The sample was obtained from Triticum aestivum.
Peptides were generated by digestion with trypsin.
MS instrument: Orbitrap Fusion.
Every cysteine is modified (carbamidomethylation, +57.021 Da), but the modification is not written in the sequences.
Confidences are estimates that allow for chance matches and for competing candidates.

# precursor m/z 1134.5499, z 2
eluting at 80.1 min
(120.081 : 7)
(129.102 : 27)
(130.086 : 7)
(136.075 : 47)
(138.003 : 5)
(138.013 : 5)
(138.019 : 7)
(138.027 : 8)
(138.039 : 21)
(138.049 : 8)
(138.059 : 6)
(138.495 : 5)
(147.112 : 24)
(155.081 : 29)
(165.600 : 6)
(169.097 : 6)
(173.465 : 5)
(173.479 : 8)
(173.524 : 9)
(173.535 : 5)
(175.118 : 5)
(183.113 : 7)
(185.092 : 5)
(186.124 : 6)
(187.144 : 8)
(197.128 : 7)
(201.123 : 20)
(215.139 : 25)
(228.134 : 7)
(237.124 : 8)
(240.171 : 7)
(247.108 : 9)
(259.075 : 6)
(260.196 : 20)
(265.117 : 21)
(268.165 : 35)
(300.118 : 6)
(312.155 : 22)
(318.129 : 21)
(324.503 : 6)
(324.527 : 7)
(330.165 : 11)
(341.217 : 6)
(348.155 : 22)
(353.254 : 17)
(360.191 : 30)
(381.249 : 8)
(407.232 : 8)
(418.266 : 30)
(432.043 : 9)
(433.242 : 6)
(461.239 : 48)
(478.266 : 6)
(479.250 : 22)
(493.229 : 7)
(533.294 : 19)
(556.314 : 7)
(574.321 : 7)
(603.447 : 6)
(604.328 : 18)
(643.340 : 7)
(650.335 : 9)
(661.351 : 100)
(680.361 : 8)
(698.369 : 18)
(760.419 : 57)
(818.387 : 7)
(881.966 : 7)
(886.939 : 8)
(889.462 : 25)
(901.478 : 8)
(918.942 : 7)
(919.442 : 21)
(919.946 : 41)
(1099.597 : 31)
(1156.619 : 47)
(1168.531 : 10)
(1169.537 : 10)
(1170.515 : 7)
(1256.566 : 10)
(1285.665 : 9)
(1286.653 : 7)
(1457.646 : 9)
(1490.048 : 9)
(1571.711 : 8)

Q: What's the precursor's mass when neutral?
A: 2267.085 Da, found by subtracting 1.00728 from the m/z and multiplying the difference by 2.

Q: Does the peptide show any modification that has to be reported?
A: Yes, this peptide carries oxidation on M8.

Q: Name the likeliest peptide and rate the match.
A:
1. LTYTLDEM[Oxidation]EGPLEVGADGTLK - near certain

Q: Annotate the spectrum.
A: 129.102 y1-H2O, 130.086 y1-NH3, 136.075 Y immonium, 147.112 y1, 155.081 internal GP, 187.144 a2, 197.128 b2-H2O, 215.139 b2, 228.134 internal VGA, 237.124 internal TY-CO, 247.108 internal TY-H2O, 260.196 y2, 265.117 internal TY, 268.165 internal GPL, 360.191 b3-H2O, 418.266 y4, 461.239 b4-H2O, 479.250 b4, 493.229 internal YTLD, 533.294 y5, 574.321 b5-H2O, 604.328 y6, 643.340 y13++, 661.351 y7, 760.419 y8, 818.387 b7-H2O, 889.462 y9, 919.442 b8-CH4SO, 1099.597 y11, 1156.619 y12, 1285.665 y13
Apparently also in the isolation window: LSETPGLINSSPYEEGWM[Oxidation]IK, charge 2, m/z 1134.05; its peaks: 201.123 b2, 330.165 b3, 407.232 y3, 650.335 y5, 698.369 b7, 1168.531 y9